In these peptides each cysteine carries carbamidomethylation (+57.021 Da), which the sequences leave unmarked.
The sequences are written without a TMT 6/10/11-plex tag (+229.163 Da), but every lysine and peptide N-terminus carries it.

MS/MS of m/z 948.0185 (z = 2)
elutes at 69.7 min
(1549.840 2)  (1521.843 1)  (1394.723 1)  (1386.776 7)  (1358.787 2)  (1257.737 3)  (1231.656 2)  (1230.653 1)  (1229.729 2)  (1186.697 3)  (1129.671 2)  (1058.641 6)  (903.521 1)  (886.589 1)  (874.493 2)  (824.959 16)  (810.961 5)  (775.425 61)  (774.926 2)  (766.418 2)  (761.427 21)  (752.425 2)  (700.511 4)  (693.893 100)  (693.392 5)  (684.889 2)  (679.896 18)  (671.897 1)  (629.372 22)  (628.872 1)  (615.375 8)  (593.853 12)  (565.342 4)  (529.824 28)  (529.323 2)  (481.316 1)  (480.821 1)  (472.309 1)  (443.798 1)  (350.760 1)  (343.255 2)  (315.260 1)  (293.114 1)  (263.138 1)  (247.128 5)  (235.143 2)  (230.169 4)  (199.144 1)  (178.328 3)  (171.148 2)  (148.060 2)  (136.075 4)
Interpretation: IKWGDAGAEYVVE, almost certain
Molecular formula: C82[13C]8H137N17[15N]2O25; Calculated mass: 1894.0242 Da; Share of listed intensity explained: 72%; From protein: Glyceraldehyde-3-phosphate dehydrogenase (GAPDH, P04406)
What each peak is: {"Y immonium": 136.075, "y1": 148.060, "int(VV-CO)": 171.148, "int(VV)": 199.144, "intact tag": 230.169, "int(YV-CO)": 235.143, "y2": 247.128, "int(YV)": 263.138, "int(EY)": 293.114, "a1": 315.260, "b1": 343.255, "b6^2": 565.342, "b7^2": 593.853, "b8^2": 629.372, "b9-H2O^2": 684.889, "b9^2": 693.893, "b2": 700.511, "b10-H2O^2": 766.418, "b10^2": 775.425, "b11^2": 824.959, "b12^2": 874.493, "b3": 886.589, "b5": 1058.641, "b6": 1129.671, "b7": 1186.697, "b8": 1257.737, "a9": 1358.787, "b9": 1386.776, "a10": 1521.843, "b10": 1549.840}

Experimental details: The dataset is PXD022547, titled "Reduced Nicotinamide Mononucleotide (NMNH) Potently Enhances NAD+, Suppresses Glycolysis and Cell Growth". The sample was taken from Homo sapiens. The sample: material: cultured cells. Protease for the digest: trypsin. Instrument: Orbitrap Fusion Lumos; fragmentation: HCD.